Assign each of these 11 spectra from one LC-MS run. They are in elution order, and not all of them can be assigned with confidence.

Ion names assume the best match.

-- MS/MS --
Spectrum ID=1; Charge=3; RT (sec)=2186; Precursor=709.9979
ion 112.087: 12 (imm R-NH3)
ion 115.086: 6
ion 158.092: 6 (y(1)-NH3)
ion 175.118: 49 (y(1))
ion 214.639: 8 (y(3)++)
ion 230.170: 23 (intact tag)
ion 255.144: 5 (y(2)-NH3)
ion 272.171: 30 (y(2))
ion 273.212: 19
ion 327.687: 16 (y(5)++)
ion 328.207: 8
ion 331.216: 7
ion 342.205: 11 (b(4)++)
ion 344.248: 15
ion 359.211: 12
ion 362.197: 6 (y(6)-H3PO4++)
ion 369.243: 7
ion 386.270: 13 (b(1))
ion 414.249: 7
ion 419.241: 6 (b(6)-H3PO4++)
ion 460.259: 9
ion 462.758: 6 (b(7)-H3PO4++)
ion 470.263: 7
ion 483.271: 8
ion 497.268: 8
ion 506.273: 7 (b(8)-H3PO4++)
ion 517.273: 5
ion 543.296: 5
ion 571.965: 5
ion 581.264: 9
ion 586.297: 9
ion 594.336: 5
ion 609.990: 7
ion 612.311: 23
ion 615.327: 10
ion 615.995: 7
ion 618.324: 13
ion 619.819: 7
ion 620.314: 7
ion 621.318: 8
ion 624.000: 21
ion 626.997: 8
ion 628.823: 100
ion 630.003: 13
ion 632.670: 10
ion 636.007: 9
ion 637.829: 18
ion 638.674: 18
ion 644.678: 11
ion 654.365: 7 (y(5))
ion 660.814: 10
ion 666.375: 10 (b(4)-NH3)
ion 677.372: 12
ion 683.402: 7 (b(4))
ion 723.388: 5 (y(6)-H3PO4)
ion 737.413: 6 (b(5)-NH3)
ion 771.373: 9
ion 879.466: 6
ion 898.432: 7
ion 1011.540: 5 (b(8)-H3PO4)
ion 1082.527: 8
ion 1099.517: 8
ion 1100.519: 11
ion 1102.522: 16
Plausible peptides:
- [TMT6plex]-RPAEAT[Phospho]SSPTS[Phospho]PERPR - possible, 60%
- [TMT6plex]-RPAEATSS[Phospho]PTS[Phospho]PERPR - unlikely, 20%
- [TMT6plex]-RPAEATS[Phospho]SPTS[Phospho]PERPR - unlikely, 15%
Localization is not certain.

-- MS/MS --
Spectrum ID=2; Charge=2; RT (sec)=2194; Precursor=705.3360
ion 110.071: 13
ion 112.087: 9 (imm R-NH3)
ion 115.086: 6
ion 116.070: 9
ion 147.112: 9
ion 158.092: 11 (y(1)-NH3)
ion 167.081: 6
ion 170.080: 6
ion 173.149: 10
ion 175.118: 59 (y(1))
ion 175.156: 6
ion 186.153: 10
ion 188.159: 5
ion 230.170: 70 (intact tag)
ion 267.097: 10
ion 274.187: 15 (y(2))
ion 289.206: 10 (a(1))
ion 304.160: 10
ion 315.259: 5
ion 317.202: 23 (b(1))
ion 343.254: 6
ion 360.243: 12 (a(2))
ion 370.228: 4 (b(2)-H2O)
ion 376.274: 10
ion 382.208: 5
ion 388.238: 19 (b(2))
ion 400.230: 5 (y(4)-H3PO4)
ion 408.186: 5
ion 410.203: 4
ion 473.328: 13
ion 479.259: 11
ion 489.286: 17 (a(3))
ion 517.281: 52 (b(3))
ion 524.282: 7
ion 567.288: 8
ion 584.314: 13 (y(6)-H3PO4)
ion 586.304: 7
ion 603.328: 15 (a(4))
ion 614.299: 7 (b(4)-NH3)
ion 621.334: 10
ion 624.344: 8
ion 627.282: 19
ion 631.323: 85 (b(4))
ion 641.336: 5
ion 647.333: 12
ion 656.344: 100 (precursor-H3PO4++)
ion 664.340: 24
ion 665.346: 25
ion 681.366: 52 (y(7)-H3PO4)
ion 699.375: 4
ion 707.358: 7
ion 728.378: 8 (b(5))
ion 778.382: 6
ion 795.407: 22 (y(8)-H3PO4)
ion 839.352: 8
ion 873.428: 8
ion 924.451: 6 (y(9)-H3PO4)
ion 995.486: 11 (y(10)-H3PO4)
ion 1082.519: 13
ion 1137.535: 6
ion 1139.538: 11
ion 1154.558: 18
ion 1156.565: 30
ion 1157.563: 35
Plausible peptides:
- [TMT6plex]-SAENPPSGS[Phospho]VR - probable, 90%
- [TMT6plex]-SAENPPS[Phospho]GSVR - unlikely, 10%
Localization is not certain.

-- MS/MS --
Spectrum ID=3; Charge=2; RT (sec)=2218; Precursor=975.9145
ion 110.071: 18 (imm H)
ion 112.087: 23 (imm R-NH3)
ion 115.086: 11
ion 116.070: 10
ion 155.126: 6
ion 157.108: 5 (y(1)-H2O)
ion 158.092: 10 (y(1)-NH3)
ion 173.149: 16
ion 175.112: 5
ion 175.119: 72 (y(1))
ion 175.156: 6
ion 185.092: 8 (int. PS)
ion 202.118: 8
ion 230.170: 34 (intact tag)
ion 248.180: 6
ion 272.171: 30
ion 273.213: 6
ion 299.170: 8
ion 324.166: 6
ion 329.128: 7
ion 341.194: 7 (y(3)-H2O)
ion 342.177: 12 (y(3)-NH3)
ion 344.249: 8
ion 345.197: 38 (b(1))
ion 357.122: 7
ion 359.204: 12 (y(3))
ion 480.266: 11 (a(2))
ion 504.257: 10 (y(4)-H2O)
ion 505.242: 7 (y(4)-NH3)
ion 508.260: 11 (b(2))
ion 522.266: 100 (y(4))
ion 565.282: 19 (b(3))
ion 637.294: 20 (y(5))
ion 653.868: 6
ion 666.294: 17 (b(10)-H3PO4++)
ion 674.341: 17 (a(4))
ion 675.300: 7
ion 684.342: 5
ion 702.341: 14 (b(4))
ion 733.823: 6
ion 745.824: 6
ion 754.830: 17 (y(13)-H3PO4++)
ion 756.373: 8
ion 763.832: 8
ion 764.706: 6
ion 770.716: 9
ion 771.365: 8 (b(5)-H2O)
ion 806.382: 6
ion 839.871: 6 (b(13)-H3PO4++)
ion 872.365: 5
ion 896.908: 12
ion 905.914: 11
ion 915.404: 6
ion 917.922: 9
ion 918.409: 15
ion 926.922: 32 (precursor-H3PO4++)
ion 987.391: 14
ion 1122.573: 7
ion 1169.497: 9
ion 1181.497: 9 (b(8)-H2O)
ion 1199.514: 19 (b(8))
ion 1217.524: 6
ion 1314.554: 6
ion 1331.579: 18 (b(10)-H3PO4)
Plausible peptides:
- [TMT6plex]-DYGHSSS[Phospho]RDDYPSR - unlikely, 35%
- [TMT6plex]-DYGHS[Phospho]SSRDDYPSR - unlikely, 30%
- [TMT6plex]-DYGHSS[Phospho]SRDDYPSR - unlikely, 30%
Localization is not certain.

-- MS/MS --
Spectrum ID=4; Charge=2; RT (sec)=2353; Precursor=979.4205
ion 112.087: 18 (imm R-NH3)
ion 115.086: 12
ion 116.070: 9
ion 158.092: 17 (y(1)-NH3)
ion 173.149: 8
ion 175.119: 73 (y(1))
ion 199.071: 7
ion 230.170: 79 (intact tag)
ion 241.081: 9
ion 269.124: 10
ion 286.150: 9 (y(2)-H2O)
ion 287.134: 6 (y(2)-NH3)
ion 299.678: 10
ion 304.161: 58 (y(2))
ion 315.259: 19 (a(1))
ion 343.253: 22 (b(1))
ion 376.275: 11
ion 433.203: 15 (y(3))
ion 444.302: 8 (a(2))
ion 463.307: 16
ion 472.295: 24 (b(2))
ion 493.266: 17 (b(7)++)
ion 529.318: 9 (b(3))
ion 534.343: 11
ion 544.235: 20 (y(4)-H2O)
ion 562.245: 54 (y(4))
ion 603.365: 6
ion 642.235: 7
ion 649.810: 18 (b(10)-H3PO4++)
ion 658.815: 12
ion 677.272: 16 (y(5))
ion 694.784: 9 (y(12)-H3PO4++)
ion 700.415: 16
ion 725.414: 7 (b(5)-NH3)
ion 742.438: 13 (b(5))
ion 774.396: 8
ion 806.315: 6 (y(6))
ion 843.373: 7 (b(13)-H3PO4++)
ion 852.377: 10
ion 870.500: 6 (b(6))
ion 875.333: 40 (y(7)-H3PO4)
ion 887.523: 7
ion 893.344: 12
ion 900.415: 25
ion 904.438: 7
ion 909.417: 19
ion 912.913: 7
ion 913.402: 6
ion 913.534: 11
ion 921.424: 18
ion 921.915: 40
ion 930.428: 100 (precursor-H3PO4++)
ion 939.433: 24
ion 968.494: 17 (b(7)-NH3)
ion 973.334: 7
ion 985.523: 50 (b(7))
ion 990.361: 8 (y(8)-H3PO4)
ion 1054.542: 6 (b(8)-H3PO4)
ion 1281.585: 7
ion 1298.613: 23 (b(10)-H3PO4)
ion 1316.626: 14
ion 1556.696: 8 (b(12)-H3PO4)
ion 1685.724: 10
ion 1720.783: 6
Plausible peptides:
- [TMT6plex]-LEGGRQDS[Phospho]EDEEER - confident, 99%

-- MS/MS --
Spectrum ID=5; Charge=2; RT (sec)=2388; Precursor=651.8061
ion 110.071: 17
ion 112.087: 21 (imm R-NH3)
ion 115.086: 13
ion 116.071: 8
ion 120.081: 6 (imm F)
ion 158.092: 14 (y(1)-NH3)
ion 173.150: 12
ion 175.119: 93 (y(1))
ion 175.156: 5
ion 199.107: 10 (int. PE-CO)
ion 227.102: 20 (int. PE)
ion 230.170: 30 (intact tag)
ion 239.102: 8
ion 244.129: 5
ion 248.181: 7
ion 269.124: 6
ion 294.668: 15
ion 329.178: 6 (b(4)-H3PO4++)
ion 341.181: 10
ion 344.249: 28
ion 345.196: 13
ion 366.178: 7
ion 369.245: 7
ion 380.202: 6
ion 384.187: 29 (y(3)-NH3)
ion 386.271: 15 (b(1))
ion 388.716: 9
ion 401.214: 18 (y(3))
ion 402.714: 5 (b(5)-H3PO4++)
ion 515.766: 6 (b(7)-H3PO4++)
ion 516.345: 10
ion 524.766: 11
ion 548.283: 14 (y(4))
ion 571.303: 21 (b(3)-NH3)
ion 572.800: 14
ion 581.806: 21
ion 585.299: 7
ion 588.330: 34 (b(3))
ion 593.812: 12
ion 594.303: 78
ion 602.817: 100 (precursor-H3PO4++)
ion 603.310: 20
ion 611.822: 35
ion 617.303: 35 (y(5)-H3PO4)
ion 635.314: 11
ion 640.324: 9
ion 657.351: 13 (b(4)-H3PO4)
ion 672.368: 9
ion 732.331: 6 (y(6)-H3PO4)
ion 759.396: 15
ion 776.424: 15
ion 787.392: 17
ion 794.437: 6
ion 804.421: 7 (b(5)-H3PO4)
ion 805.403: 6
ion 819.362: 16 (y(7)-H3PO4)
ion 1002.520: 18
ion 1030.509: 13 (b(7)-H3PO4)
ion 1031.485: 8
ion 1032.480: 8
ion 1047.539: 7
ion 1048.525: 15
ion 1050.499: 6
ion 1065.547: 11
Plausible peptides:
- [TMT6plex]-RSDS[Phospho]FPER - confident, 99%

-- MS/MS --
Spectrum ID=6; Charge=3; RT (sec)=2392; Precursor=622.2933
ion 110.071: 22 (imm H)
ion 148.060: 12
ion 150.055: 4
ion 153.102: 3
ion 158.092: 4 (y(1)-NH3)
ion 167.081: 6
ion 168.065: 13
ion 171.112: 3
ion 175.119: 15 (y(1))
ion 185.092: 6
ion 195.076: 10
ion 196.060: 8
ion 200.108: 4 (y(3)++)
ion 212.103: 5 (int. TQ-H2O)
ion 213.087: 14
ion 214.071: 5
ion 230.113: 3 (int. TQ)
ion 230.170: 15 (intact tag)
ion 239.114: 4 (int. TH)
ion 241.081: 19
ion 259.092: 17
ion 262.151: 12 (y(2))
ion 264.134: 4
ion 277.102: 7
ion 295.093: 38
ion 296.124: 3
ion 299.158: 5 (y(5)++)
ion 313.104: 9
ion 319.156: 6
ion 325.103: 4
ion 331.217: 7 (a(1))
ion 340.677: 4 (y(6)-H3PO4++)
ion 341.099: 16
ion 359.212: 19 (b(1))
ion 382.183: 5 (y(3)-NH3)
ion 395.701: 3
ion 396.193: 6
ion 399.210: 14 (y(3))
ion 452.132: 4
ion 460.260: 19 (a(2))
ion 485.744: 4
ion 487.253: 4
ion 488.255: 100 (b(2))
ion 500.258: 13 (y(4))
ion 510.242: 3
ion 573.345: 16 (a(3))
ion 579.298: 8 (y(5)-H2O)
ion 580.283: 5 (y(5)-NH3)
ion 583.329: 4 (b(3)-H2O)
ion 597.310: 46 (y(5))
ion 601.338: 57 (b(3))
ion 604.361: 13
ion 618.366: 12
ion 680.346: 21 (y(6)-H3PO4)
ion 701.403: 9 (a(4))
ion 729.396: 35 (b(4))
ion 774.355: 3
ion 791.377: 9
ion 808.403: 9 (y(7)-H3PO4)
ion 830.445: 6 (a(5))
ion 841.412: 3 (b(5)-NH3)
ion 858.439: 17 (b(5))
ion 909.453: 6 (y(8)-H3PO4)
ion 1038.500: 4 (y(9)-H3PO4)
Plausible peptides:
- [TMT6plex]-EEIQETQT[Phospho]PTHSR - confident, 99%

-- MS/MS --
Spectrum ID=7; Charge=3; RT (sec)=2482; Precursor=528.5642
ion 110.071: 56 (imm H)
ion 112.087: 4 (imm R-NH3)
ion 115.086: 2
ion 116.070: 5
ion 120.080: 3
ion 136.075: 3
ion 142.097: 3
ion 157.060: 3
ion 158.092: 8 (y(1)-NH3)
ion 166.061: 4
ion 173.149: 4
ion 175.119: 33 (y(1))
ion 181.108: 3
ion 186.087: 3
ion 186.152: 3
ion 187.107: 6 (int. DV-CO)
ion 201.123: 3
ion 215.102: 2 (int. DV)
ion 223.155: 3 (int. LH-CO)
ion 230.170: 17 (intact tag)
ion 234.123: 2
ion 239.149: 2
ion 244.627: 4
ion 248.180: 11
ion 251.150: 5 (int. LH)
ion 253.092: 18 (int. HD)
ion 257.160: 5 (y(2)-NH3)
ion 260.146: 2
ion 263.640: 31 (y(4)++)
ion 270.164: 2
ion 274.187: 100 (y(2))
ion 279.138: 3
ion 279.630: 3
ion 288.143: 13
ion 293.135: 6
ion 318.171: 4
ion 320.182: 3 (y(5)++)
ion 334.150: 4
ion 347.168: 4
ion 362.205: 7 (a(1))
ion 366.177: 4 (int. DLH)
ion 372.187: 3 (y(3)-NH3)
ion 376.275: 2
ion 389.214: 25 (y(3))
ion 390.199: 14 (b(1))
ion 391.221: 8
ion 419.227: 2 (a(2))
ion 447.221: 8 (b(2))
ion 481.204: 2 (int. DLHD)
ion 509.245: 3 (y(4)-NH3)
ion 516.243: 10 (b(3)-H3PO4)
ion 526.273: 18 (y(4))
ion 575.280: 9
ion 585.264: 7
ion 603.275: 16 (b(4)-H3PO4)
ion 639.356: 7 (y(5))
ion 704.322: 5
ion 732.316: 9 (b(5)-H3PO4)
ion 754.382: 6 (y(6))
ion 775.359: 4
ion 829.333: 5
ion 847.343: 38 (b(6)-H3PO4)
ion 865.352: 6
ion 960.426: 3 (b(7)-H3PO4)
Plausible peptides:
- [TMT6plex]-C[Carbamidomethyl]GS[Phospho]SEDLHDVR - likely, 75%
- [TMT6plex]-C[Carbamidomethyl]GSS[Phospho]EDLHDVR - unlikely, 20%
Localization is not certain.

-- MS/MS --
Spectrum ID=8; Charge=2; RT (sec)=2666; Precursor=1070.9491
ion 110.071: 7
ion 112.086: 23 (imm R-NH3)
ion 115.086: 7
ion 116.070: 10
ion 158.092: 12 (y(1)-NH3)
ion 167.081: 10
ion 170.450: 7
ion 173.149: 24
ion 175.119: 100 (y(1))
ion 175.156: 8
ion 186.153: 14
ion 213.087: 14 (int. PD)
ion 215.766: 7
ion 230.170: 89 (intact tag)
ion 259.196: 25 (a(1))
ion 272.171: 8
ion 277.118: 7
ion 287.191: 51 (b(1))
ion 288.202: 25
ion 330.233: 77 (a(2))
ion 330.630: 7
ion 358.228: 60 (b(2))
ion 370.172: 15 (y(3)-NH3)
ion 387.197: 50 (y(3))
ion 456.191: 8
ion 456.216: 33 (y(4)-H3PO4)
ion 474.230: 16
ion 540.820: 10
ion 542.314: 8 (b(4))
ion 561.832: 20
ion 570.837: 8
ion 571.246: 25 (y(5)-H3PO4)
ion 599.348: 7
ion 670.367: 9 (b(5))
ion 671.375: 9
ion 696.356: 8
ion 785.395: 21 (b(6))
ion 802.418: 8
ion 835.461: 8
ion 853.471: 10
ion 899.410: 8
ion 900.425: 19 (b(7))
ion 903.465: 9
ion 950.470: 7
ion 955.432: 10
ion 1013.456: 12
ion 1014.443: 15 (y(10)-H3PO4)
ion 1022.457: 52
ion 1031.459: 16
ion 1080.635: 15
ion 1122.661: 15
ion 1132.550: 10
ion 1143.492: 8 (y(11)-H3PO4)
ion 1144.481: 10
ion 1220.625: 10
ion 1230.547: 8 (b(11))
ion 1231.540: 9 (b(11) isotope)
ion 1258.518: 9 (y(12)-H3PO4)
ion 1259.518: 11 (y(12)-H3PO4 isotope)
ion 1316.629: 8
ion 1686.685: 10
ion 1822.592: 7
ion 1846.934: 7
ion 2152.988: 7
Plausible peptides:
- [TMT6plex]-GAPSQDDESGGIEDS[Phospho]PDR - probable, 95%

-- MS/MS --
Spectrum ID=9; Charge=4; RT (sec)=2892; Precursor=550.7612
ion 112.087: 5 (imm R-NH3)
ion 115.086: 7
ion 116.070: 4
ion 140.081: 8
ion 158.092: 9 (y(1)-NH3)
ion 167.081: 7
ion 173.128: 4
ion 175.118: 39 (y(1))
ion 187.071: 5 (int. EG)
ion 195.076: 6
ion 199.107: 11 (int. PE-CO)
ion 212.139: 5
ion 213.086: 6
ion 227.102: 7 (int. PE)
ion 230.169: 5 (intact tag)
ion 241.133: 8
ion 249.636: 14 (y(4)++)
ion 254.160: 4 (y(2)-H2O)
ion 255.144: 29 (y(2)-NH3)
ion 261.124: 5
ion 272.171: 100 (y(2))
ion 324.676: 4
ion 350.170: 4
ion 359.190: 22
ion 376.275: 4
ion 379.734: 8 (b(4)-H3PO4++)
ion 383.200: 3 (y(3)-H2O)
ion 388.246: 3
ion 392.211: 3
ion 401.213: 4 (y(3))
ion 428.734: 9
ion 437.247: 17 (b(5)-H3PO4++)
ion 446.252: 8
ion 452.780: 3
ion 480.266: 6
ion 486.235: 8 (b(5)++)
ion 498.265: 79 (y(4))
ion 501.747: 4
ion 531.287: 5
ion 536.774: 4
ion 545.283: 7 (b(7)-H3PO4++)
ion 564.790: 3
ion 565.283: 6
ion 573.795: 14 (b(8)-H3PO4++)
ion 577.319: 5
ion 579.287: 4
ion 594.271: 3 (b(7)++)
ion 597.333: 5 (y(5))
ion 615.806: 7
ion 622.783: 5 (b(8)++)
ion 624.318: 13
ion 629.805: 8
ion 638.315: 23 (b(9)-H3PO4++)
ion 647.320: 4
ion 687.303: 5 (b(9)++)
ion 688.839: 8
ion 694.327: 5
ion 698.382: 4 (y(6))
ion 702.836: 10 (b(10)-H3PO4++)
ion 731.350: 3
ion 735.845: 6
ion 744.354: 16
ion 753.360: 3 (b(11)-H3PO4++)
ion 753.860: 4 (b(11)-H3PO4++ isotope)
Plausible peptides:
- [TMT6plex]-RRFS[Phospho]DSEGEETVPEPR - confident, 98%

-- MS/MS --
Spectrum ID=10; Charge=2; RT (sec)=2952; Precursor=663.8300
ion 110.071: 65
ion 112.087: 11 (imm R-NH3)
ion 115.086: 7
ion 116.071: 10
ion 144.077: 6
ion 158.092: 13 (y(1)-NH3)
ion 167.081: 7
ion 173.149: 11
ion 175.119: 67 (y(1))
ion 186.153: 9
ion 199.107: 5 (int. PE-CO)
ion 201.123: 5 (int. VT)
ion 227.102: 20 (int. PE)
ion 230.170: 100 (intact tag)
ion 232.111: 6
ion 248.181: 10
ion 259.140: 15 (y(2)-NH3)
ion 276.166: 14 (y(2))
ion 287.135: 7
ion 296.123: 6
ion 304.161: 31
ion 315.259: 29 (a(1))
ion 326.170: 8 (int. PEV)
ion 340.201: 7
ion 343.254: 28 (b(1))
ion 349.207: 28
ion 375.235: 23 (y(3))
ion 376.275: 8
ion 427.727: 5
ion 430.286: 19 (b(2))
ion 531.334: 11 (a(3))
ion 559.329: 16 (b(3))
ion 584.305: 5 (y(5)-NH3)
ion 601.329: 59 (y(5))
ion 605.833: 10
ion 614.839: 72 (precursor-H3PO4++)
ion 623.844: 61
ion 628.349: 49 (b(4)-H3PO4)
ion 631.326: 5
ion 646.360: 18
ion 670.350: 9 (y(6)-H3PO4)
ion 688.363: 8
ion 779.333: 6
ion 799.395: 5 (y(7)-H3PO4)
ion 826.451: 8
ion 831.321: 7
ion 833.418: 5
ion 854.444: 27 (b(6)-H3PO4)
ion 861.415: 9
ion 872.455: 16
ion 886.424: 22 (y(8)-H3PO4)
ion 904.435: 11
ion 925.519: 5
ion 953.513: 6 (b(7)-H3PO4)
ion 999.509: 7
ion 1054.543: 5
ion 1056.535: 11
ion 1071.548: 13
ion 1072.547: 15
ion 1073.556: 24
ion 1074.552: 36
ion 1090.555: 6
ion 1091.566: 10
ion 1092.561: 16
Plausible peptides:
- [TMT6plex]-ISES[Phospho]PEVTR - confident, 99%

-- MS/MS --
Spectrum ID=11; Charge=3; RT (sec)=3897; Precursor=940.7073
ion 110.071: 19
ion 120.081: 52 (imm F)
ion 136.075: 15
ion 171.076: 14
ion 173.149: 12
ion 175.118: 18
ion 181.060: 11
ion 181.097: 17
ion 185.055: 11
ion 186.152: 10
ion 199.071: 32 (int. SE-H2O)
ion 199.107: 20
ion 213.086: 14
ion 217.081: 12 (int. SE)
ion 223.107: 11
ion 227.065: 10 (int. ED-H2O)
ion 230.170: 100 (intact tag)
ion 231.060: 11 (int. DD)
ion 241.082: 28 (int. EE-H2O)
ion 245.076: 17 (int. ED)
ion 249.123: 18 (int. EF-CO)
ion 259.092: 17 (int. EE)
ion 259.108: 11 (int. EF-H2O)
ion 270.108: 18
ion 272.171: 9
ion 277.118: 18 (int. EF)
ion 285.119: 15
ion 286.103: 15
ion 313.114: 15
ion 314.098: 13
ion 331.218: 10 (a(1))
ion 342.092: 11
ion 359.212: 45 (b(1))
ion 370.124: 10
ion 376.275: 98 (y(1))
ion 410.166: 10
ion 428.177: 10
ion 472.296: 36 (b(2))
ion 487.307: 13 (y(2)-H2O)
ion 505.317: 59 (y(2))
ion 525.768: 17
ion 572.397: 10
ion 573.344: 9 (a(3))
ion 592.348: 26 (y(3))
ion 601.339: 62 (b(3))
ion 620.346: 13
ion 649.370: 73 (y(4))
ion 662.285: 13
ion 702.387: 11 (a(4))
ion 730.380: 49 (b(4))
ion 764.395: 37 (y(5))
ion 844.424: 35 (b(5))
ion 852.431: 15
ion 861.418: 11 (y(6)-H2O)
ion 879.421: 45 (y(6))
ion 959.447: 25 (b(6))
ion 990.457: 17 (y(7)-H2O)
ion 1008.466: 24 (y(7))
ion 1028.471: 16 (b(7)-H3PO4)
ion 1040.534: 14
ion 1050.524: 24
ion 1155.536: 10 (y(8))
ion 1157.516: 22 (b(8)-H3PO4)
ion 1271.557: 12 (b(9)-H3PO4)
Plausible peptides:
- [TMT6plex]-ELEENDS[Phospho]ENS[Phospho]EFEDDGSEK[TMT6plex] - confident, 99%

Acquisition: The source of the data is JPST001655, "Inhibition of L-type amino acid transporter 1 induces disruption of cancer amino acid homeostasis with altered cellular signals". The sample under study is from Homo sapiens. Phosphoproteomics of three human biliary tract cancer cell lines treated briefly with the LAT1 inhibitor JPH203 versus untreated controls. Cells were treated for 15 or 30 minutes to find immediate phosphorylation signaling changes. Tryptic phosphopeptides enriched by Fe(III)-IMAC, TMT 10-plex labeled, mixed, high pH C18 fractionated; nano LC-MS/MS on Q Exactive, MS2-based TMT quantitation. The peptides come from proteins digested with trypsin. Instrument: Q Exactive.